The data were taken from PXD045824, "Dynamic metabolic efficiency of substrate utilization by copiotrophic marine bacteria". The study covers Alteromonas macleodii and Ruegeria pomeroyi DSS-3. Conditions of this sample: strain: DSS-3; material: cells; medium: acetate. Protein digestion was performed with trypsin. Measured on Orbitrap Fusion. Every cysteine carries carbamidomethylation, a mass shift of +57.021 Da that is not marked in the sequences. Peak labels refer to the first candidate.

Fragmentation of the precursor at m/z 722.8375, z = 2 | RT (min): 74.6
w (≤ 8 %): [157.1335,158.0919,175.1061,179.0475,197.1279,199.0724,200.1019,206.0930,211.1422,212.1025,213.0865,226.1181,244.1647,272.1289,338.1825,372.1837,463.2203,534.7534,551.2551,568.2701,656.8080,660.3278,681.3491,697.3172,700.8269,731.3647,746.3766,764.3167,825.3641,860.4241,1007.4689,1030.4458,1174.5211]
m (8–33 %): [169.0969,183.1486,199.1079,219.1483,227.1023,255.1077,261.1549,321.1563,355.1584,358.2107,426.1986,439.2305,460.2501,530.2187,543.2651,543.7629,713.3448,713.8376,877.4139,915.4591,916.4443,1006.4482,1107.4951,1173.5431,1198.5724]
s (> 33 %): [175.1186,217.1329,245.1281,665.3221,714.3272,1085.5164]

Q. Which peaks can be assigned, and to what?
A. 175.1186 -> y1 +R, 338.1825 -> y2 +Y, 439.2305 -> y3 +T, 568.2701 -> y4 +E, 681.3491 -> y5 +I, 915.4591 -> y7 +SF, 1173.5431 -> y9 +EE, 665.3221 -> y10++ +R, 530.2187 -> b4, 764.3167 -> b6 +SF, 877.4139 -> b7 +I, 1006.4482 -> b8 +E, 1107.4951 -> b9 +T, 158.0919 -> y1-NH3, 321.1563 -> y2-NH3, 551.2551 -> y4-NH3, 656.8080 -> y10-NH3++, 255.1077 -> b2-NH3, 713.8376 -> precursor-H2O++, 714.3272 -> precursor-NH3++

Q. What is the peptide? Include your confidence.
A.
* DREESFIETYR	confident, 99%
Apparently also in the isolation window: FPLPEQAAEAQNK (2+, m/z 721.87): 245.1281 -> b2, 261.1549 -> y2, 358.2107 -> b3, 460.2501 -> y4, 660.3278 -> y6, 731.3647 -> y7, 1085.5164 -> y10